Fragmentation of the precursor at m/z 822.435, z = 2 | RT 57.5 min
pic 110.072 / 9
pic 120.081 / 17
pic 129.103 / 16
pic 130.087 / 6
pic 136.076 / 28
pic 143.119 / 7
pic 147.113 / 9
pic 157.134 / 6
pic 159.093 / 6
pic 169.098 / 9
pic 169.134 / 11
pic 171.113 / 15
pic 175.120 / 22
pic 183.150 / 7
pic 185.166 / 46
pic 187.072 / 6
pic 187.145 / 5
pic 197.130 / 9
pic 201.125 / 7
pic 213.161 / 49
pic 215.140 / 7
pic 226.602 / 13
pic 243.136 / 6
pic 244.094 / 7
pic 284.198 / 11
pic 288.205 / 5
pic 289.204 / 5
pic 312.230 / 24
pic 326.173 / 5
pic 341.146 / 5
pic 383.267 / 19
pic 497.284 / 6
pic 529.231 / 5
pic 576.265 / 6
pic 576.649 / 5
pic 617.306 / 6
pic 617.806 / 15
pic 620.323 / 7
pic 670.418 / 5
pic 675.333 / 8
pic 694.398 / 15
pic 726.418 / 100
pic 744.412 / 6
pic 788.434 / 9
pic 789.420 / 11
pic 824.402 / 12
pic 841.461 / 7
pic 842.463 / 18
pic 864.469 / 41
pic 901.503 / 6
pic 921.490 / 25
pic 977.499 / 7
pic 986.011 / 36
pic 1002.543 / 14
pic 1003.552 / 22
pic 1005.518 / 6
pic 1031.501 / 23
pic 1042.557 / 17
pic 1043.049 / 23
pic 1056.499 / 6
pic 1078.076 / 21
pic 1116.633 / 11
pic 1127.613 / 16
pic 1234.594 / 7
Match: IGN[Deamidated]NEITILVNDAEK
Probability: 45%
Competing matches: IGNN[Deamidated]EITILVNDAEK (40%)
Protein match: ATP synthase epsilon chain, chloroplastic (atpE, P09468)
Location: 69-83
Protein's organism: Arabidopsis thaliana
Observed mass: 1642.855 Da
Marked peaks for the first candidate: y1 = 147.113 | y5 = 576.265 | y6 = 675.333 | y8 = 901.503 | y9 = 1002.543 | b2 = 171.113 | b5 = 529.231 | y1-H2O = 129.103 | y1-NH3 = 130.087 | a2 = 143.119

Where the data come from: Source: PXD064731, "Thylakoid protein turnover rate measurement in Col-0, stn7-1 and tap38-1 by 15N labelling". The sample under study is from Arabidopsis thaliana. The study asks how state transitions affect thylakoid protein turnover in Arabidopsis. In vivo 15N labelling was used to measure turnover rates in wild type Col-0 and in stn7-1 and tap38-1 knockout mutants, which are locked in State I and State II respectively. Only two wild-type runs, at labelling time points T0 and T1, are present here. Sample details: strain: Col-0; genotype: wild type; treatment: 15N metabolic labelling. The protease here was trypsin. Note that the data were acquired on Orbitrap Exploris 240 with HCD fragmentation.